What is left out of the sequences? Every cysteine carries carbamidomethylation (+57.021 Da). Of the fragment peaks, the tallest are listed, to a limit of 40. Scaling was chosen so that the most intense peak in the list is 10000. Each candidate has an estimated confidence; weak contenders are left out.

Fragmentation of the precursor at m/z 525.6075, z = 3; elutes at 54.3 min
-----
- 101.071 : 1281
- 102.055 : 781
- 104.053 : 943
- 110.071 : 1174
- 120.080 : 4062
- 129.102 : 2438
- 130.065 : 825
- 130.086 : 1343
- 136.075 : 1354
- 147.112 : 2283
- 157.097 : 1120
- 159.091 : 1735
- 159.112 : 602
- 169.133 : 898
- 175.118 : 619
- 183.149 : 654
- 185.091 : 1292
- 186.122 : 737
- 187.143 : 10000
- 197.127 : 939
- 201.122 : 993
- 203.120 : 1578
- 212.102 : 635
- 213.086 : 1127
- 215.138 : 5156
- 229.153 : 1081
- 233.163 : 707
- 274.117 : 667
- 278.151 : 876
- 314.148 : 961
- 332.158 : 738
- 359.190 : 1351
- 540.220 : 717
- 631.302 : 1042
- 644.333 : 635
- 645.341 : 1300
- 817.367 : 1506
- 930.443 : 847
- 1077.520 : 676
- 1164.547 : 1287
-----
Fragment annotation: 147.112: y1 +K | 278.151: y2 +M | 817.367: y6 | 930.443: y7 +I | 1077.520: y8 +F | 1164.547: y9 +S | 631.302: y10 2+ +P | 215.138: b2 +TI | 129.102: y1-H2O | 130.086: y1-NH3 | 197.127: b2-H2O | 187.143: a2 | 157.097: internal PS-CO | 185.091: internal PS | 314.148: internal PSF-H2O | 332.158: internal PSF | 540.220: internal ICEH | 102.055: immonium E | 104.053: immonium M | 110.071: immonium H | 120.080: immonium F
Sequence: TIVPSFICEHIMK - 0.99
Share of listed intensity explained: 68%; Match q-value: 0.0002; Protein match: Syntenin-1-like (LOC116303745, A0A6P8IQJ3); Termini: one end was not made by the enzyme

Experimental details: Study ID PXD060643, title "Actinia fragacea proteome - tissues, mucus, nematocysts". The sample material stems from Actinia fragacea. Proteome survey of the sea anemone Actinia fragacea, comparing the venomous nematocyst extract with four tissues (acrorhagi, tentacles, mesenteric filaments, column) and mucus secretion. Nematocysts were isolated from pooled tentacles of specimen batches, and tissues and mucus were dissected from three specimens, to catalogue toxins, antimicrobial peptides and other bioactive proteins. The sample: extract: SDT buffer protein extract, trypsin digest. The digestion used trypsin. Mass spectrometer: Q Exactive HF.